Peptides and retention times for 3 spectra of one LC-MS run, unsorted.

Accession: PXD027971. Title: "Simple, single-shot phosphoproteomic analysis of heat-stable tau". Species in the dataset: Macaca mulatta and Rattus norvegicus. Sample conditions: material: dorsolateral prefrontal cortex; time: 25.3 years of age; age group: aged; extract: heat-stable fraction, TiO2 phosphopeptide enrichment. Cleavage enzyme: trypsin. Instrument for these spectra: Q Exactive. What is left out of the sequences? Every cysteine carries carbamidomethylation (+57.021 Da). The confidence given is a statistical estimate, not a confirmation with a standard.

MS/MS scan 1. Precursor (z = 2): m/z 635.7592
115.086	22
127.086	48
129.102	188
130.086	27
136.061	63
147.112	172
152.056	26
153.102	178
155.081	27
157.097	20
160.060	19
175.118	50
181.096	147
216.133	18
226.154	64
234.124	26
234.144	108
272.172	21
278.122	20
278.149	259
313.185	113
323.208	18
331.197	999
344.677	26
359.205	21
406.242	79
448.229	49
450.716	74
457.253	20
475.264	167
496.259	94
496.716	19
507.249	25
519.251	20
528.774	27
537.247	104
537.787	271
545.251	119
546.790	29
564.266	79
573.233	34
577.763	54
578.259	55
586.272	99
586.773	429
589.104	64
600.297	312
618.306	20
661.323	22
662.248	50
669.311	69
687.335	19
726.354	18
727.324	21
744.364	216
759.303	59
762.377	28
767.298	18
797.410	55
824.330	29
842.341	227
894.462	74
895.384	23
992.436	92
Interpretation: T(ph)PPKS(ph)PGDPSK
Probability: 99%
Fragment matches:
115.086	22	unassigned
127.086	48	internal-PG-CO
129.102	188	y1-H2O
130.086	27	y1-NH3
136.061	63	unassigned
147.112	172	y1
152.056	26	unassigned
153.102	178	unassigned
155.081	27	internal-PG
157.097	20	unassigned
160.060	19	unassigned
175.118	50	unassigned
181.096	147	b2-H3PO4
216.133	18	y2-H2O
226.154	64	internal-PK
234.124	26	unassigned
234.144	108	y2
272.172	21	unassigned
278.122	20	unassigned
278.149	259	b3-H3PO4
313.185	113	y3-H2O
323.208	18	internal-PPK
331.197	999	y3
344.677	26	unassigned
359.205	21	unassigned
406.242	79	b4-H3PO4
448.229	49	unassigned
450.716	74	unassigned
457.253	20	unassigned
475.264	167	unassigned
496.259	94	y10-H3PO4^2
496.716	19	unassigned
507.249	25	unassigned
519.251	20	unassigned
528.774	27	unassigned
537.247	104	unassigned
537.787	271	unassigned
545.251	119	y10^2
546.790	29	unassigned
564.266	79	unassigned
573.233	34	unassigned
577.763	54	unassigned
578.259	55	unassigned
586.272	99	unassigned
586.773	429	parent-H3PO4^2
589.104	64	unassigned
600.297	312	y6
618.306	20	unassigned
661.323	22	unassigned
662.248	50	internal-PKS(ph)PGD
669.311	69	y7-H3PO4
687.335	19	unassigned
726.354	18	unassigned
727.324	21	unassigned
744.364	216	unassigned
759.303	59	unassigned
762.377	28	unassigned
767.298	18	y7
797.410	55	y8-H3PO4
824.330	29	unassigned
842.341	227	b8-H3PO4
894.462	74	y9-H3PO4
895.384	23	y8
992.436	92	y9
Elution time: 21.4 minutes

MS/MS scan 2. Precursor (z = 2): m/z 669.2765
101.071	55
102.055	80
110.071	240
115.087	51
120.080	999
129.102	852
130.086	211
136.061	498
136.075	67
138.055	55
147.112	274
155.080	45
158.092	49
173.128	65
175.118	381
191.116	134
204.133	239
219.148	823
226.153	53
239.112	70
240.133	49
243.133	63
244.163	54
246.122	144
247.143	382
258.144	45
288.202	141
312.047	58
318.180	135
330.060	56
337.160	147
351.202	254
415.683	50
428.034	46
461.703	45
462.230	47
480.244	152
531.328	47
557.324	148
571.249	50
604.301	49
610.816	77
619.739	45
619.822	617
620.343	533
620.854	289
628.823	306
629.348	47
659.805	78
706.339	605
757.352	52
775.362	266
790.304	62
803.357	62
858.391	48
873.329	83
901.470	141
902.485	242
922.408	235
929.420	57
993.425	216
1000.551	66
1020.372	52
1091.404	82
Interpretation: VFAM(ox)S(ph)PEEFGK
Probability: 99%
Fragment matches:
101.071	55	unassigned
102.055	80	immonium E
110.071	240	unassigned
115.087	51	unassigned
120.080	999	immonium F
129.102	852	y1-H2O
130.086	211	y1-NH3
136.061	498	unassigned
136.075	67	unassigned
138.055	55	unassigned
147.112	274	y1
155.080	45	unassigned
158.092	49	unassigned
173.128	65	unassigned
175.118	381	unassigned
191.116	134	unassigned
204.133	239	y2
219.148	823	a2
226.153	53	unassigned
239.112	70	unassigned
240.133	49	unassigned
243.133	63	unassigned
244.163	54	unassigned
246.122	144	unassigned
247.143	382	b2
258.144	45	unassigned
288.202	141	unassigned
312.047	58	unassigned
318.180	135	b3
330.060	56	unassigned
337.160	147	unassigned
351.202	254	y3
415.683	50	unassigned
428.034	46	unassigned
461.703	45	y8-H3PO4^2
462.230	47	y4-H2O
480.244	152	y4
531.328	47	unassigned
557.324	148	unassigned
571.249	50	unassigned
604.301	49	unassigned
610.816	77	unassigned
619.739	45	y10^2
619.822	617	unassigned
620.343	533	unassigned
620.854	289	unassigned
628.823	306	unassigned
629.348	47	unassigned
659.805	78	unassigned
706.339	605	y6
757.352	52	unassigned
775.362	266	y7-H3PO4
790.304	62	unassigned
803.357	62	unassigned
858.391	48	unassigned
873.329	83	y7
901.470	141	unassigned
902.485	242	unassigned
922.408	235	y8-H3PO4
929.420	57	unassigned
993.425	216	y9-H3PO4
1000.551	66	unassigned
1020.372	52	y8
1091.404	82	y9
Elution time: 77.6 minutes

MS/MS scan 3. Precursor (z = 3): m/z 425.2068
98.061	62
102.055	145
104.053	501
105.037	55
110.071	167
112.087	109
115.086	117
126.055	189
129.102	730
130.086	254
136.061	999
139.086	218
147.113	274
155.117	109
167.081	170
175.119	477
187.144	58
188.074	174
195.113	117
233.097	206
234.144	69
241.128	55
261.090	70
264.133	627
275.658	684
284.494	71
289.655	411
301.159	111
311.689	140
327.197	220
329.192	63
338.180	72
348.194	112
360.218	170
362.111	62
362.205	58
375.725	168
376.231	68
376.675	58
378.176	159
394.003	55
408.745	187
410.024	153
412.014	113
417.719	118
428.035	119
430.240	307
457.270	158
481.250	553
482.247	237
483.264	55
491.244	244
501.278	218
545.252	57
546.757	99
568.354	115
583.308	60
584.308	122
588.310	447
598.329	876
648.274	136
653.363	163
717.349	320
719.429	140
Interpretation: SRGPT(ph)PPATGPR
Probability: 95%
Fragment matches:
98.061	62	unassigned
102.055	145	unassigned
104.053	501	unassigned
105.037	55	unassigned
110.071	167	unassigned
112.087	109	immonium R-NH3
115.086	117	unassigned
126.055	189	unassigned
129.102	730	unassigned
130.086	254	unassigned
136.061	999	unassigned
139.086	218	unassigned
147.113	274	unassigned
155.117	109	unassigned
167.081	170	unassigned
175.119	477	y1
187.144	58	unassigned
188.074	174	unassigned
195.113	117	unassigned
233.097	206	unassigned
234.144	69	unassigned
241.128	55	b5-H3PO4^2
261.090	70	unassigned
264.133	627	unassigned
275.658	684	unassigned
284.494	71	unassigned
289.655	411	b6-H3PO4^2
301.159	111	b3
311.689	140	unassigned
327.197	220	unassigned
329.192	63	y3
338.180	72	b7-H3PO4^2
348.194	112	y7^2
360.218	170	unassigned
362.111	62	unassigned
362.205	58	unassigned
375.725	168	unassigned
376.231	68	unassigned
376.675	58	unassigned
378.176	159	unassigned
394.003	55	unassigned
408.745	187	unassigned
410.024	153	unassigned
412.014	113	unassigned
417.719	118	unassigned
428.035	119	unassigned
430.240	307	y4
457.270	158	unassigned
481.250	553	b5-H3PO4
482.247	237	unassigned
483.264	55	y5-H2O
491.244	244	unassigned
501.278	218	y5
545.252	57	unassigned
546.757	99	unassigned
568.354	115	unassigned
583.308	60	unassigned
584.308	122	unassigned
588.310	447	unassigned
598.329	876	y6
648.274	136	unassigned
653.363	163	unassigned
717.349	320	unassigned
719.429	140	unassigned
Elution time: 39.2 minutes